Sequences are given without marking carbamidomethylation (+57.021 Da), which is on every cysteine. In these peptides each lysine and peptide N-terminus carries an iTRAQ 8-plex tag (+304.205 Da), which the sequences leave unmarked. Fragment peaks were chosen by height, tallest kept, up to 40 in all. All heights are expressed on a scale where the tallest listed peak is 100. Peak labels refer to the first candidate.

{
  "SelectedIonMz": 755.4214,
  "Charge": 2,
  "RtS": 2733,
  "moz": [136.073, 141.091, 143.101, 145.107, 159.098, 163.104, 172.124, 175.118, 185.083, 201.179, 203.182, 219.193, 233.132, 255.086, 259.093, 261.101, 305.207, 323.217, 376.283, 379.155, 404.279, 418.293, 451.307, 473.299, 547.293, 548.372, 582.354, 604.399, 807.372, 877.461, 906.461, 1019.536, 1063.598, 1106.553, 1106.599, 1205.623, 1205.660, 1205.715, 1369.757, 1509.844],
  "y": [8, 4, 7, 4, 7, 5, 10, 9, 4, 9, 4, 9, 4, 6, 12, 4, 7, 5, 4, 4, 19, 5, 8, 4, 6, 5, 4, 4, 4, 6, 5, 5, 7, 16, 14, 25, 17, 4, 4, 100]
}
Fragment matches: {"175.12": "y1", "547.29": "y4", "807.37": "y6", "906.46": "y7", "1019.54": "y8", "1106.55": "y9", "404.28": "b1", "604.40": "b3", "473.30": "b2-H2O", "1205.62": "b8-NH3", "376.28": "a1"}
Top candidate: VSIVMEQMLR (0.99)
Mods: only the fixed ones
Error: -5.2 ppm
Share of listed intensity explained: 26%
Bond coverage: 6 of 9

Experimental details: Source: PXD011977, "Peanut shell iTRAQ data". The biological material was derived from Arachis hypogaea. Sample conditions: run type: fraction series; material: shell; extract: high-pH reversed-phase peptide fraction; itraq channels: mixed treatment conditions. Cleavage enzyme: trypsin. Instrument | TripleTOF 5600.